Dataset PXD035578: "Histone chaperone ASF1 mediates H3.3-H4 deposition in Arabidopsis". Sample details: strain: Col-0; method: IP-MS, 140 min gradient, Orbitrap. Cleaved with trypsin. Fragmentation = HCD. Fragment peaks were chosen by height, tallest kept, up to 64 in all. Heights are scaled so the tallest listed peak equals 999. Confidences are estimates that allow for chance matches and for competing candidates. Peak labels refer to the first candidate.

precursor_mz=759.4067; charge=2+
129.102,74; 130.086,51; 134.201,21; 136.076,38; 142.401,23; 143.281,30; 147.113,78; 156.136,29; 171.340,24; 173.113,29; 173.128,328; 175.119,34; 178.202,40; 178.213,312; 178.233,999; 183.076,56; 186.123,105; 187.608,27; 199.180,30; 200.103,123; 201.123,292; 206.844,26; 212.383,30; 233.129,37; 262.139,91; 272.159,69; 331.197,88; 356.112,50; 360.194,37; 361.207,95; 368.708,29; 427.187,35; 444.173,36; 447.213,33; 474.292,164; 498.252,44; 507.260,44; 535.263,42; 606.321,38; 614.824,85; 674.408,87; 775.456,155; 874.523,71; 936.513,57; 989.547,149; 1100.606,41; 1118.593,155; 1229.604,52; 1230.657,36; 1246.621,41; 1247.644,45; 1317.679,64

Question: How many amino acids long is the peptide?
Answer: 14 amino acid residues.

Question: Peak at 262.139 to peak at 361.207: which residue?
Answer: Delta = 99.068; match: valine (V) (residue mass 99.068).

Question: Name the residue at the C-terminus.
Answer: Lysine, i.e. K.

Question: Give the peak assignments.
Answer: 147.113 = y1 | 262.139 = y2 | 361.207 = y3 | 474.292 = y4 | 674.408 = y6 | 775.456 = y7 | 874.523 = y8 | 989.547 = y9 | 1118.593 = y10 | 1317.679 = y12 | 201.123 = b2 | 272.159 = b3 | 129.102 = y1-H2O | 130.086 = y1-NH3 | 614.824 = y11-H2O 2+ | 173.128 = a2 | 200.103 = internal AQ | 444.173 = internal AQED

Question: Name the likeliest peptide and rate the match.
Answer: SLAQEDVTTVIVDK - 0.99